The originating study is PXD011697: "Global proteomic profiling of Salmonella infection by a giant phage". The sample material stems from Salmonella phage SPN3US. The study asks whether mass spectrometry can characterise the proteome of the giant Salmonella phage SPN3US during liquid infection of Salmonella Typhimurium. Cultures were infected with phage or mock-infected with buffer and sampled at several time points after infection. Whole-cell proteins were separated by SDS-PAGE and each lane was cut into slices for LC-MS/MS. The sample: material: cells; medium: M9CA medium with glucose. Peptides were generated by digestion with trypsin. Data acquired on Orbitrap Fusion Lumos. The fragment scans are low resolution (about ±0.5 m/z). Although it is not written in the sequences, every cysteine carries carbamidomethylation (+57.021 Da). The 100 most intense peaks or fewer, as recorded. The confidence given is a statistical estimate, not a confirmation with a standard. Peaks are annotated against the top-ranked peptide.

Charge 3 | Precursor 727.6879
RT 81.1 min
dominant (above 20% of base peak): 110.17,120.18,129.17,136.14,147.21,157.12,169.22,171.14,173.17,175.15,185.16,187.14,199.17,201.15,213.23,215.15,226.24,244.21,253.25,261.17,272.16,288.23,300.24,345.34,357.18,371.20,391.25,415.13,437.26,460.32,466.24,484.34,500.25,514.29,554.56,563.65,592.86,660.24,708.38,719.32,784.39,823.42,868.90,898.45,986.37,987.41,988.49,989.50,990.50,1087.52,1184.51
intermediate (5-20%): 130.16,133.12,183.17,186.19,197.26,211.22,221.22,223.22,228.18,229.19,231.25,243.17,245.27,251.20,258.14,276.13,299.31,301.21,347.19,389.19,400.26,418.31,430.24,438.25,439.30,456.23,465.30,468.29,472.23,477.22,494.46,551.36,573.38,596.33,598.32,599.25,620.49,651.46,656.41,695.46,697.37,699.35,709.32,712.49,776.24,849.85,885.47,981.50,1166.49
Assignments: y1 at 147.21; y3 at 391.25; y5 at 651.46; y6 at 708.38; y7 at 823.42; y8 at 986.37; y9 at 1087.52; y10 at 1184.51; y10++ at 592.86; y12++ at 699.35; b2 at 185.16; b3 at 300.24; b4 at 371.20; b5 at 484.34; b7 at 656.41; b8 at 784.39; b9 at 898.45; b12++ at 598.32; y1-H2O at 129.17; b5-H2O at 466.24; a2 at 157.12; a3 at 272.16; immonium F at 120.18; immonium Y at 136.14; y6 isotope at 709.32
Call: ALDALGDQNVPTYDGPYPFK (confidence 99%)
Calculated mass: 2180.0426 Da
Mass error: -0.3 ppm
Backbone bonds with an ion: 15 of 19
Protein match: Uncharacterized protein (SPN3US_0263, G5DF06)
Residues: 245-264
Residues whose order the peaks leave open: A1-L2, G6-D7, P16-Y17, P18-F19